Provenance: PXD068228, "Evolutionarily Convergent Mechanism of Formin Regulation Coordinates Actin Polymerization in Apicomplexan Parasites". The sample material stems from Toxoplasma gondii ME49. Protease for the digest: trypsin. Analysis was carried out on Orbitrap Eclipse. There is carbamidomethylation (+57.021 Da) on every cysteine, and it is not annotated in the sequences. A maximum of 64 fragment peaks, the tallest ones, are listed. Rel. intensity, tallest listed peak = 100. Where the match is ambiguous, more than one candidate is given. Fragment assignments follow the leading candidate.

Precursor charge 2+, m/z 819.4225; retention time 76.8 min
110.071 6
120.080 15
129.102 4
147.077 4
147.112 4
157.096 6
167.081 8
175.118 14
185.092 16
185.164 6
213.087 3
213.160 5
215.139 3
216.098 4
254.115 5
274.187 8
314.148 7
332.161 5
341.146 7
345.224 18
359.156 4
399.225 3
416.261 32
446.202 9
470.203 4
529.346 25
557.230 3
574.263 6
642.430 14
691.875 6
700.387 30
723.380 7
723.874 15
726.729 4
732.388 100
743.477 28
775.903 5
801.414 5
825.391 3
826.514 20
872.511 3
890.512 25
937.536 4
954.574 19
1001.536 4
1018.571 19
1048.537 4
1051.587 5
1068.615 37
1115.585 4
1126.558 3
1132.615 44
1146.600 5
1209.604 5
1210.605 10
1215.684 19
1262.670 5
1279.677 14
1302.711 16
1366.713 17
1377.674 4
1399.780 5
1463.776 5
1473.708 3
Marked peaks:
m/z 732.388: y13^2
m/z 1132.615: y10
m/z 1068.615: y10-CH4SO
m/z 416.261: y4
m/z 700.387: y13-CH4SO^2
m/z 743.477: y7
m/z 890.512: y8
m/z 529.346: y5
m/z 826.514: y8-CH4SO
m/z 1018.571: y9
m/z 1215.684: y11-CH4SO
m/z 954.574: y9-CH4SO
m/z 345.224: y3
m/z 1366.713: y12
m/z 185.092: internal SP
m/z 1302.711: y12-CH4SO
m/z 723.874: y13-NH3^2
m/z 120.080: imm. F
m/z 175.118: y1
m/z 642.430: y6
m/z 1279.677: y11
m/z 446.202: internal PSFN
m/z 274.187: y2
m/z 167.081: internal SP-H2O
m/z 314.148: internal PSF-H2O
m/z 341.146: b4-H2O
m/z 723.380: y13-H2O^2
m/z 574.263: internal PSFNQ
m/z 157.096: internal SP-CO
m/z 1463.776: y13
m/z 332.161: internal PSF
m/z 775.903: y14^2
m/z 254.115: b3-H2O
m/z 147.077: a2
m/z 1115.585: y10-NH3
m/z 359.156: b4
m/z 1001.536: y9-NH3
m/z 215.139: internal TL
Rank 1: SSPSFNQM[Oxidation]TLLAAVR (very strong, 99%)
Matched intensity: 85%; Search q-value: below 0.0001; From protein: Transmembrane protein (TGME49_203600, S8GNF7); Species: Toxoplasma gondii; Observed mass: 1636.830 Da